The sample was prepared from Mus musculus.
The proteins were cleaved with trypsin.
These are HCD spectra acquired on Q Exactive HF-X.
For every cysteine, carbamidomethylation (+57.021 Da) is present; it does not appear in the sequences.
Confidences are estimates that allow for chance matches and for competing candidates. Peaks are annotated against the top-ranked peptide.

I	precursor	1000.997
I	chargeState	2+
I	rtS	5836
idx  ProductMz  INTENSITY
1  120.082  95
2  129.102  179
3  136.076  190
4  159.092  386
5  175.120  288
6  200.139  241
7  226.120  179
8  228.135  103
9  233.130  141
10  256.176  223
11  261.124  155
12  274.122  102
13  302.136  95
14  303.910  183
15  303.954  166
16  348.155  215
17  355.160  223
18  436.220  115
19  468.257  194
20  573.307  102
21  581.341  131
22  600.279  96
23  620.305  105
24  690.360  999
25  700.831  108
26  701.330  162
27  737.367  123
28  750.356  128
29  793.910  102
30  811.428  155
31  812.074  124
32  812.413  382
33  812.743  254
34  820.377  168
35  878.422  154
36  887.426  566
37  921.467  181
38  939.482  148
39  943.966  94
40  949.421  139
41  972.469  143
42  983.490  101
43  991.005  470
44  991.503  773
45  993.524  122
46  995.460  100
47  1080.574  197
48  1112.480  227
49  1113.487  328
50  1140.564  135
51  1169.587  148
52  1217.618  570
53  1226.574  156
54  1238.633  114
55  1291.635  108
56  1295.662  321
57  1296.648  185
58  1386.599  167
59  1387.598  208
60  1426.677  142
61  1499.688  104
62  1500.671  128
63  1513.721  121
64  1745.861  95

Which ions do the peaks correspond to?
y1 +R 175.120, y9 993.524, y10 +S 1080.574, y12 +GT 1238.633, y13 +G 1295.662, y14 +M 1426.677, y15 +S 1513.721, y17(2+) +PY 887.426, y18(2+) +L 943.966, b2 +NL 228.135, b8 820.377, y17-H2O(2+) 878.422, a2 200.139, PYS internal 348.155, imm F 120.082, imm Y 136.076

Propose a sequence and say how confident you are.
NLPYSMGGTSTGSALEFIR
Est. probability: 99%
Probably co-isolated: RVPDITECKEGDVLCIYEAEMQWR, 3+, precursor 999.80. Ions: b2 256.176, b4 468.257, b5 581.341, b7 811.428, y7 949.421, y8 1112.480